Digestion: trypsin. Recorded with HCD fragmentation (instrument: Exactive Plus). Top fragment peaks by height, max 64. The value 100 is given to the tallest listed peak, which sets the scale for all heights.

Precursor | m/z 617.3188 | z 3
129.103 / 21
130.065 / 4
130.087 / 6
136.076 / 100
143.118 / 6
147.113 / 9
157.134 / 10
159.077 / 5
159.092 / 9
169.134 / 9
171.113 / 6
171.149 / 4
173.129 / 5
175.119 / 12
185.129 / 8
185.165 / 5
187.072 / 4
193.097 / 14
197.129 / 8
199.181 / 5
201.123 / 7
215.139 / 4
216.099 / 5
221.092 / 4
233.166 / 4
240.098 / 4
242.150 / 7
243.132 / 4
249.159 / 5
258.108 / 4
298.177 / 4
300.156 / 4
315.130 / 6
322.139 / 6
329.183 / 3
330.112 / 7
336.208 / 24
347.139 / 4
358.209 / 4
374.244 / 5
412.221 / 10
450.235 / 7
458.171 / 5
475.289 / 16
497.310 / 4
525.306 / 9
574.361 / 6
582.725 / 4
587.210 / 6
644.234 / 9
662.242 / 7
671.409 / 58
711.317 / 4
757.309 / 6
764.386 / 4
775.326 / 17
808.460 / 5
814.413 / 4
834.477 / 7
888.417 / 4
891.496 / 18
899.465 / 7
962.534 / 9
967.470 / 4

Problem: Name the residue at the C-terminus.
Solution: K, that is, lysine.

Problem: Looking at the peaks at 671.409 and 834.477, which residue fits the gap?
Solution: The step is 163.068; tyrosine (Y) has residue mass 163.063 and matches it.

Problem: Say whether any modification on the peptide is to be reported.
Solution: Yes, the peptide bears oxidation on M3.

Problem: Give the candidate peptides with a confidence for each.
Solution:
- EAM[Oxidation]QEGILAGYPVTNIK	very strong

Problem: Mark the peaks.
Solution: 136.076 Imm-Y | 671.409 y6 | 336.208 y6++ | 129.103 y1-H2O | 891.496 y8 | 775.326 b7 | 475.289 y4 | 193.097 internal GY-CO | 157.134 internal LA-CO | 412.221 internal PVTN | 169.134 internal PV-CO | 962.534 y9 | 147.113 y1 | 644.234 b6-H2O | 525.306 internal PVTNI | 197.129 internal PV | 185.129 internal LA | 662.242 b6 | 201.123 internal VT | 242.150 internal LAG | 330.112 b3-H2O | 834.477 y7 | 587.210 b5-H2O | 143.118 internal GI-CO | 757.309 b7-H2O | 574.361 y5 | 171.113 internal GI | 130.087 y1-NH3 | 315.130 internal QEG | 458.171 b4-H2O | 159.077 internal EG-CO | 374.244 y3 | 216.099 internal TN | 173.129 internal VT-CO | 258.108 internal QE | 221.092 internal GY | 888.417 b8 | 300.156 internal EGI | 240.098 internal QE-H2O | 298.177 internal PVT | 187.072 internal EG | 347.139 internal AM[Oxidation]Q | 329.183 internal TNI

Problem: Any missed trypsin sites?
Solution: No missed cleavages.

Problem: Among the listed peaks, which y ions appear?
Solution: y1, y3, y4, y5, y6, y7, y8 and y9.

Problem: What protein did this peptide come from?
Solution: Elongation factor G (Moth_1142, Q2RJD3), residues 531 to 547; it is shared, with other genes numbering 1.

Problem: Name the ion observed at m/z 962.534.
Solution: At m/z 962.534: y9, corresponding to the last 9 residues (AGYPVTNIK), charge 1+.